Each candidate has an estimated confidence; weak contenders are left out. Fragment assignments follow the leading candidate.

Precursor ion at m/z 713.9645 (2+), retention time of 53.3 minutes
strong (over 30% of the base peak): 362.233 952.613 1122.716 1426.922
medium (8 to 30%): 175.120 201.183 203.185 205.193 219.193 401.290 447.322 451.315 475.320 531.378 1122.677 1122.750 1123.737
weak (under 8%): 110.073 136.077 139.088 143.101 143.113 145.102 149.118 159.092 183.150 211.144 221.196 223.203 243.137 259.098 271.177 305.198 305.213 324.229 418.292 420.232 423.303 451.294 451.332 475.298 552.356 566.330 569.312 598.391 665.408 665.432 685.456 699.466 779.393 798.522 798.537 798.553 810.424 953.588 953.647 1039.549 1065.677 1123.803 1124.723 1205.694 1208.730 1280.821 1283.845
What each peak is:
  175.120 y1
  401.290 y3
  952.613 y8
  362.233 b1
  475.320 b2
  685.456 b4
  798.537 b5
  271.177 y2-NH3
  447.322 a2
  324.229 int. LPI
  305.213 intact tag
Peptide call: [iTRAQ8plex]-GLPILVELLR (confidence 0.99)
Molecular formula: C60[13C]7H119N16[15N]O16
Calculated monoisotopic mass: 1425.9226 Da
Mass error: -5.7 ppm
Backbone bonds with an ion: 6 of 9
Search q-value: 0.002

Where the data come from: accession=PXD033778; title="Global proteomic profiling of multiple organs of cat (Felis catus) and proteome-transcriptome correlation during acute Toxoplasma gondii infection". Organism(s): Felis catus. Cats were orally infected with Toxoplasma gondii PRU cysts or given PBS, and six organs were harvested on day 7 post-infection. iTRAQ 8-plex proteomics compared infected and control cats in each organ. Peptides were produced with trypsin as the protease. The instrument used was TripleTOF 5600.